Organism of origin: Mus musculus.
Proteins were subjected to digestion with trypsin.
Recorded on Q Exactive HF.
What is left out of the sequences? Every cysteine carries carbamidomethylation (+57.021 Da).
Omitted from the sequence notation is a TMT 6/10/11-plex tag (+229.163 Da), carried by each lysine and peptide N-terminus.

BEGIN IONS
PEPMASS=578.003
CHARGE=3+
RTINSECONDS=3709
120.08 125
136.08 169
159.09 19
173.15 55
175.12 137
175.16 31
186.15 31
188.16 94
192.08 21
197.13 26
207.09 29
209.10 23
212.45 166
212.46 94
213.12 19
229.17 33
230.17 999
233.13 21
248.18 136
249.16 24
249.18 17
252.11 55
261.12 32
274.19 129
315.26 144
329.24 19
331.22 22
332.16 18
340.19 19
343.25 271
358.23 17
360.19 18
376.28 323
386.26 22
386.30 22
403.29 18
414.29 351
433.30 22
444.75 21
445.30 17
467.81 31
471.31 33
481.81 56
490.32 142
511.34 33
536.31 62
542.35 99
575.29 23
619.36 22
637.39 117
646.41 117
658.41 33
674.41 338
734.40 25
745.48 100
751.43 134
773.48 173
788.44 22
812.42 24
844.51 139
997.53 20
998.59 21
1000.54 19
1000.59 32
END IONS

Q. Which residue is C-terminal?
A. Lysine, K.

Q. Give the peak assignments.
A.
120.08,imm F
136.08,imm Y
209.10,int(AH)
230.17,tag ion
233.13,int(PY-CO)
252.11,int(HN)
261.12,int(PY)
315.26,a1
332.16,int(APY)
343.25,b1
360.19,int(PYV)
376.28,y1
386.30,a2
414.29,b2
444.75,y5^2
490.32,y2
511.34,b3
637.39,y3
646.41,a4
674.41,b4
734.40,y4-NH3
745.48,a5
751.43,y4
773.48,b5
844.51,b6

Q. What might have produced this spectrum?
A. IAPYVAHNFNK
Estimated probability: 99%

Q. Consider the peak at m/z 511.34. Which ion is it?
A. Ion b3 is the peak at m/z 511.34: the first 3 residues (IAP), charge 1+.